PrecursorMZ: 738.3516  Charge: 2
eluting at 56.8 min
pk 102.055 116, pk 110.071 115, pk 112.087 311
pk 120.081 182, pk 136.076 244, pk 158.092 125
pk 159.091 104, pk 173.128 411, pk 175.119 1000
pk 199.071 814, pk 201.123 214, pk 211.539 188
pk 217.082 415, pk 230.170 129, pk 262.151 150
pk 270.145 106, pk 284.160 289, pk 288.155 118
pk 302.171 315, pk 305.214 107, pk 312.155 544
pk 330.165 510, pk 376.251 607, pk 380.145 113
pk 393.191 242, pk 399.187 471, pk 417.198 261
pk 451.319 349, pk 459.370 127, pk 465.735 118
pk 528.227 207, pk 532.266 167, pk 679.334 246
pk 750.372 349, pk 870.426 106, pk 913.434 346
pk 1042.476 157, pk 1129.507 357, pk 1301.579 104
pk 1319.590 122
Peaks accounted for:
y1 +R: 175.119
y2 +S: 262.151
y3 +M: 393.191
y7 2+: 465.735
b2 +[Acetyl]-SS: 217.082
b3 +L: 330.165
b4 +S: 417.198
b11: 1301.579
y1-NH3: 158.092
y4-NH3: 532.266
y5-NH3: 679.334
y6-NH3: 750.372
y7-NH3: 913.434
y8-NH3: 1042.476
y9-NH3: 1129.507
b2-H2O: 199.071
b3-H2O: 312.155
b4-H2O: 399.187
b5-H2O: 528.227
a1: 102.055
a3: 302.171
int SL-CO: 173.128
int SL: 201.123
int SLS-H2O: 270.145
int SLS: 288.155
int SEY: 380.145
immonium R-NH3: 112.087
immonium F: 120.081
immonium Y: 136.076
Proposed peptide: [Acetyl]-SSLSEYAFRMSR [firm, 99%]
Backbone bonds with an ion: 7 of 11; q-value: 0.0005; Source protein: Small ribosomal subunit protein mS33 (MRPS33, Q9Y291); Position in protein: 2-13; Taxon: Homo sapiens; Neutral mass: 1474.689 Da

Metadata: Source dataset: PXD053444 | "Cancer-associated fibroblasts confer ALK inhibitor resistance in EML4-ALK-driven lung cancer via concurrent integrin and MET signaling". The sample was taken from Homo sapiens. Sample conditions: run type: fraction series; extract: whole proteome (no phospho-enrichment); tmt channels: vehicle (DMSO) or ALK inhibitor (AL1), monoculture or coculture with fibroblasts, 4 replicates each; fraction: 11. Proteolysis: trypsin. Recorded with HCD fragmentation (instrument: Q Exactive).